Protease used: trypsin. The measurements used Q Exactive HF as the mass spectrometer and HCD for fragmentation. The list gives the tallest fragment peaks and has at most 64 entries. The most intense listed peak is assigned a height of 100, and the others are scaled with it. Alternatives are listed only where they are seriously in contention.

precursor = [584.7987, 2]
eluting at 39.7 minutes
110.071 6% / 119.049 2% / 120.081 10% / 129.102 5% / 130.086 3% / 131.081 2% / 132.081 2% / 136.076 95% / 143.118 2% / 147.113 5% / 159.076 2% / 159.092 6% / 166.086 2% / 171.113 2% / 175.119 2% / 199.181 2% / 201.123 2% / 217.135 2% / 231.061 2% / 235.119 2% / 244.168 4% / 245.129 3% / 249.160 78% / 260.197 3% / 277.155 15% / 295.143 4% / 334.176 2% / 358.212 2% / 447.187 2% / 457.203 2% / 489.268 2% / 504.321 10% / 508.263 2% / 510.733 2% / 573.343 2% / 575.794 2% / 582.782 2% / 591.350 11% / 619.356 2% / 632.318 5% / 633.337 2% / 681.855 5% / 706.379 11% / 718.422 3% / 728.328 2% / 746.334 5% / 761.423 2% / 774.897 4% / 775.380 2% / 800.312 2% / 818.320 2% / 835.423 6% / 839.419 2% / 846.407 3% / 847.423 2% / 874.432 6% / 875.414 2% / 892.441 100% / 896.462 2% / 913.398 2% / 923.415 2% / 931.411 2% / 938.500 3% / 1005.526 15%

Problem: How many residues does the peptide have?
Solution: Peptide length = 10 residues.

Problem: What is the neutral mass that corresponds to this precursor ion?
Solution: Multiplying (m/z − 1.00728) by 2 gives a neutral mass of 1167.583 Da.

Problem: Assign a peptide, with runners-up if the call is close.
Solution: YLGEDSPFLK
Certainty: 99%

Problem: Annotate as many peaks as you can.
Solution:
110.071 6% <none> / 119.049 2% <none> / 120.081 10% <Imm-F> / 129.102 5% <y1-H2O+> / 130.086 3% <y1-NH3+> / 131.081 2% <none> / 132.081 2% <none> / 136.076 95% <Imm-Y> / 143.118 2% <int. LG-CO> / 147.113 5% <y1+> / 159.076 2% <none> / 159.092 6% <none> / 166.086 2% <none> / 171.113 2% <int. LG> / 175.119 2% <none> / 199.181 2% <none> / 201.123 2% <none> / 217.135 2% <int. PF-CO> / 231.061 2% <none> / 235.119 2% <none> / 244.168 4% <none> / 245.129 3% <int. PF> / 249.160 78% <a2+> / 260.197 3% <y2+> / 277.155 15% <b2+> / 295.143 4% <none> / 334.176 2% <b3+> / 358.212 2% <int. PFL> / 447.187 2% <int. DSPF> / 457.203 2% <none> / 489.268 2% <none> / 504.321 10% <y4+> / 508.263 2% <none> / 510.733 2% <none> / 573.343 2% <y5-H2O+> / 575.794 2% <precursor-H2O++> / 582.782 2% <none> / 591.350 11% <y5+> / 619.356 2% <none> / 632.318 5% <none> / 633.337 2% <none> / 681.855 5% <none> / 706.379 11% <y6+> / 718.422 3% <none> / 728.328 2% <none> / 746.334 5% <none> / 761.423 2% <none> / 774.897 4% <none> / 775.380 2% <none> / 800.312 2% <none> / 818.320 2% <none> / 835.423 6% <y7+> / 839.419 2% <none> / 846.407 3% <none> / 847.423 2% <none> / 874.432 6% <y8-H2O+> / 875.414 2% <y8-NH3+> / 892.441 100% <y8+> / 896.462 2% <none> / 913.398 2% <none> / 923.415 2% <none> / 931.411 2% <none> / 938.500 3% <none> / 1005.526 15% <y9+>

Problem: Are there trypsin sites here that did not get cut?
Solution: No, none.

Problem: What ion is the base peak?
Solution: Assignment for m/z 892.441: y8+, i.e. the last 8 residues (GEDSPFLK), charge 1+.